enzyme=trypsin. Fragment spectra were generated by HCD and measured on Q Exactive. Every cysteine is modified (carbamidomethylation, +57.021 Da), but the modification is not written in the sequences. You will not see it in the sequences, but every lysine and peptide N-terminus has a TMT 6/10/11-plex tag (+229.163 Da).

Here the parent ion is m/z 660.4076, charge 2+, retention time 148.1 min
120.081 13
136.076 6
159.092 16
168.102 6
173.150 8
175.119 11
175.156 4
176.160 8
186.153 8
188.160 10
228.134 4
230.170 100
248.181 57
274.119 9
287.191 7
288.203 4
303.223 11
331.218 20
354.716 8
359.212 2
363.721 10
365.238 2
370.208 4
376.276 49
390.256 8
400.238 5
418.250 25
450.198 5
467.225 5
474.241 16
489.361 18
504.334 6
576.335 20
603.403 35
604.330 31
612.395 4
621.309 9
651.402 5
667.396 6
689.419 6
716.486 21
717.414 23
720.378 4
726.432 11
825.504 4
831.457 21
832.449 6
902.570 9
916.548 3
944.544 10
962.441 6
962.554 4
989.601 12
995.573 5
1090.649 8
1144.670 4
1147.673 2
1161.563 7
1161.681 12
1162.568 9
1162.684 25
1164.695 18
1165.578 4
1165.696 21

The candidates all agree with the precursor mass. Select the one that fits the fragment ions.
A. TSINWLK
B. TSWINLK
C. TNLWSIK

B; TSWINLK. The counts of b and y ions that match are 8 for A, 12 for B and 6 for C.

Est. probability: 99%
Fragment ions: imm(W) = 159.092, int IN = 228.134, tag ion = 230.170, int SW = 274.119, a1 = 303.223, b1 = 331.218, y1 = 376.276, a2 = 390.256, b2-H2O = 400.238, b2 = 418.250, y2 = 489.361, a3 = 576.335, y3 = 603.403, b3 = 604.330, parent-H2O++ = 651.402, a4 = 689.419, y4 = 716.486, b4 = 717.414, b5 = 831.457, y5 = 902.570, a6 = 916.548, b6 = 944.544, y6 = 989.601